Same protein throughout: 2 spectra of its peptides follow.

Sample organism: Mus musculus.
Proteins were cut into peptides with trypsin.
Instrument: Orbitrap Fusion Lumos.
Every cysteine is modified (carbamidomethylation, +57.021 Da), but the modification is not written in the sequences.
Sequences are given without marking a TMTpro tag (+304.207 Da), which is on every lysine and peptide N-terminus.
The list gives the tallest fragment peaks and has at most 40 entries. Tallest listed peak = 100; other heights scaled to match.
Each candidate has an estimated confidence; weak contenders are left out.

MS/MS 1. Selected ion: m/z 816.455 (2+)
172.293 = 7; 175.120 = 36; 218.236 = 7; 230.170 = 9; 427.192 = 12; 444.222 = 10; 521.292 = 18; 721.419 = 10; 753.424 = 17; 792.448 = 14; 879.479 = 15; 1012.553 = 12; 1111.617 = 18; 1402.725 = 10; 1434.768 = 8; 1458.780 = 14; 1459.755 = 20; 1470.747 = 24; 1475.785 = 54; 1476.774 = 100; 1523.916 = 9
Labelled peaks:
- 175.12: y1
- 444.22: y4
- 753.42: y7
- 1012.55: y10
- 1111.62: y11
- 521.29: b2
- 792.45: b5
- 879.48: b6
- 427.19: y4-NH3
Leading candidate: SEVTASPLVGPDR, probability 0.99

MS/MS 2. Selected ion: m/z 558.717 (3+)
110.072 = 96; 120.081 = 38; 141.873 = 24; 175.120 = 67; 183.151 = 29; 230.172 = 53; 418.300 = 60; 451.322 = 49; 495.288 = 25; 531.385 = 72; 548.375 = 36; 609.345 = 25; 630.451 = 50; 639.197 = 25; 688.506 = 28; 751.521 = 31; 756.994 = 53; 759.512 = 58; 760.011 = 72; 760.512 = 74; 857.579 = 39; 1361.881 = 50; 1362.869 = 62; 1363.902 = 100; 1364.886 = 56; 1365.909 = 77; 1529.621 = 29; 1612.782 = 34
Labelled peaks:
- 175.12: y1
- 418.30: b1
- 531.39: b2
- 630.45: b3
- 857.58: b5
Leading candidate: LLVLNPIKR, probability 0.99

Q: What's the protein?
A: Serine/threonine-protein kinase MARK1 (Mark1, Q8VHJ5).

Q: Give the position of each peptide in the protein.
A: LLVLNPIKR (291-299), SEVTASPLVGPDR (470-482).

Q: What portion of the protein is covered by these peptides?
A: Together they cover 22 out of 795 residues (3%).